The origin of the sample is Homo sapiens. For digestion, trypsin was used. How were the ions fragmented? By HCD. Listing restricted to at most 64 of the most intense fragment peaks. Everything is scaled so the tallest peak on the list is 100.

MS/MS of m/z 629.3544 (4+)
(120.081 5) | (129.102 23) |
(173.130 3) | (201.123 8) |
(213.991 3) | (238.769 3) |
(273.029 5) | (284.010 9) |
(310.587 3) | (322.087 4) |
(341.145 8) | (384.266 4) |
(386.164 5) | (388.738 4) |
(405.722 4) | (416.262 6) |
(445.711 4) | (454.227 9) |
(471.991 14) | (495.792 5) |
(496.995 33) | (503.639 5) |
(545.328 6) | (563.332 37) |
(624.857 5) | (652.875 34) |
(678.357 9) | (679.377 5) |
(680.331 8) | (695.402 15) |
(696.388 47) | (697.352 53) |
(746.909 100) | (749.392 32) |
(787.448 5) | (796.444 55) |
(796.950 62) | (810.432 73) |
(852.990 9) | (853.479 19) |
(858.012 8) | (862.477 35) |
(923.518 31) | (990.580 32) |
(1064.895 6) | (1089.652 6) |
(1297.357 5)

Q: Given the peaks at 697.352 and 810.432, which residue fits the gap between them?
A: The spacing comes out at 113.080. That corresponds to leucine or isoleucine (L/I), residue mass 113.084.

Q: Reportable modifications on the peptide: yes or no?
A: No modifications to list.

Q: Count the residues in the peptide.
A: Peptide length = 24 residues.

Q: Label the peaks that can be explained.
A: 120.081 immonium F; 201.123 a2; 341.145 int PEN; 405.722 b7^2+; 416.262 y4; 454.227 int PENI; 495.792 y9^2+; 545.328 y10^2+; 563.332 y5; 624.857 prec-H2O^4+; 652.875 y13^2+; 678.357 y6; 680.331 b6-NH3; 696.388 y14^2+; 697.352 b6; 746.909 y15^2+; 749.392 y7; 787.448 y16-H2O^2+; 796.444 y16^2+; 796.950 y16^2+ 13C; 810.432 b7; 852.990 y17^2+; 862.477 y8; 923.518 b8; 990.580 y9; 1089.652 y10

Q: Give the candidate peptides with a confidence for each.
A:
  DLKPENILVTSGGTVKLADFGLAR: 99%

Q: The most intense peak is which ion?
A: m/z: 746.909 | Ion: y15^2+ | Description: the last 15 residues (TSGGTVKLADFGLAR), charge 2+

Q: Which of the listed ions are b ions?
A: b6, b7 and b8.

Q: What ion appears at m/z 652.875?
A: The peak at m/z 652.875 is y13^2+: the last 13 residues (GGTVKLADFGLAR), charge 2+.